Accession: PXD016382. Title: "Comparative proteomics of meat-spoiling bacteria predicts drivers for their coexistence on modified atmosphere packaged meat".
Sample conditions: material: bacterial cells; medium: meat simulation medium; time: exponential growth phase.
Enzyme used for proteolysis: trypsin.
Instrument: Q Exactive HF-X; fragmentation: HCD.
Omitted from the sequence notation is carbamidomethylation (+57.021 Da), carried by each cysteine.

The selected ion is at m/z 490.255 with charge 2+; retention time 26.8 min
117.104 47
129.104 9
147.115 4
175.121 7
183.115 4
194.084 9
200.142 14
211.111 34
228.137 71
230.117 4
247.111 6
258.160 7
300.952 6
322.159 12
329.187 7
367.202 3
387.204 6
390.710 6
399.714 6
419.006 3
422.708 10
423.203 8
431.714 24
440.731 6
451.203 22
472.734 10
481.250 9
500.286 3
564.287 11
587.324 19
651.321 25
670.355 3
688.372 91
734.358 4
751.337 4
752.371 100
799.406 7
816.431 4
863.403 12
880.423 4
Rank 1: VQTSIEM(ox)R
Estimated probability: 99%
Backbone bonds with an ion: 7 of 7
Interpreted peaks: 175.121 is y1, 200.142 is a2, 211.111 is b2-17, 228.137 is b2, 230.117 is internal-QT, 258.160 is y2-64, 322.159 is y2, 329.187 is b3, 387.204 is y3-64, 431.714 is y7-18^2, 451.203 is y3, 481.250 is precursor-18^2, 500.286 is y4-64, 564.287 is y4, 587.324 is y5-64, 651.321 is y5, 688.372 is y6-64, 734.358 is y6-18, 752.371 is y6, 816.431 is y7-64, 863.403 is y7-17, 880.423 is y7